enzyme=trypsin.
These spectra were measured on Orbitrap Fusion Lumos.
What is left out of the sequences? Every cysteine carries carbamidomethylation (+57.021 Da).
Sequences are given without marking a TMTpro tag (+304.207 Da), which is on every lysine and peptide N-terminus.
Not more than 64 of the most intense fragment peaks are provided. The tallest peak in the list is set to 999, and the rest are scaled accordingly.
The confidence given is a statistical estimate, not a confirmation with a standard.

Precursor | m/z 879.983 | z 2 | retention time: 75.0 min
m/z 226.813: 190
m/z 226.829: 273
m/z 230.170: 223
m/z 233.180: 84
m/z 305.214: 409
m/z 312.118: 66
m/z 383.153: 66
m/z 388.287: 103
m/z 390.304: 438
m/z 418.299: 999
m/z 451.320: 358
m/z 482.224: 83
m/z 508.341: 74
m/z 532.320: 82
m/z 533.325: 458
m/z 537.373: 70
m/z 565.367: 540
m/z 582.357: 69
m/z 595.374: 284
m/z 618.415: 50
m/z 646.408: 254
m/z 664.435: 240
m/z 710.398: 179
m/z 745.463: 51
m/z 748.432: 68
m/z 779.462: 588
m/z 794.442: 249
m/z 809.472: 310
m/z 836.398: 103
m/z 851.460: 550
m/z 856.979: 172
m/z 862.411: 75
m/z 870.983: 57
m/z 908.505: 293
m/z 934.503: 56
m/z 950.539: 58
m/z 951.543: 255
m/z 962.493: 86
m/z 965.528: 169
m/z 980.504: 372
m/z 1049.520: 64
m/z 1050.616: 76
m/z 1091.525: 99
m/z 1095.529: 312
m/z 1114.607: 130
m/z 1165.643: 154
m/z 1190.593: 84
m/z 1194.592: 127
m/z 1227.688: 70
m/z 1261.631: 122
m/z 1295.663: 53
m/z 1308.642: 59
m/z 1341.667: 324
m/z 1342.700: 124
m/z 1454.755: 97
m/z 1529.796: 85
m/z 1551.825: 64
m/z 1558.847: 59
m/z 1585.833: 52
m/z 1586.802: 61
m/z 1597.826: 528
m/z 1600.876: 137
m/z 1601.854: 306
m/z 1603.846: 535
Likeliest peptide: IFVDEGPS[Formyl]MK
ID confidence: 90%
Could also be: -
Mods: formylation on S8
Formula: C67[13C]14H129N13[15N]4O23S
Monoisotopic mass: 1757.9519 Da
Intensity explained: 49%
Cleavages seen: 8 of 9
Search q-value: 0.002
Precursor neutral mass: 1757.951 Da
Order not fixed by the main ion series: P7-S8
Peak assignments: 305.214 intact tag | 390.304 a1 | 418.299 b1 | 451.320 y1 | 537.373 a2 | 565.367 b2 | 582.357 y2 | 664.435 b3 | 779.462 b4 | 794.442 y4 | 851.460 y5 | 870.983 precursor-H2O^2 | 908.505 b5 | 962.493 y6-H2O | 965.528 b6 | 980.504 y6 | 1095.529 y7 | 1194.592 y8 | 1308.642 b9 | 1341.667 y9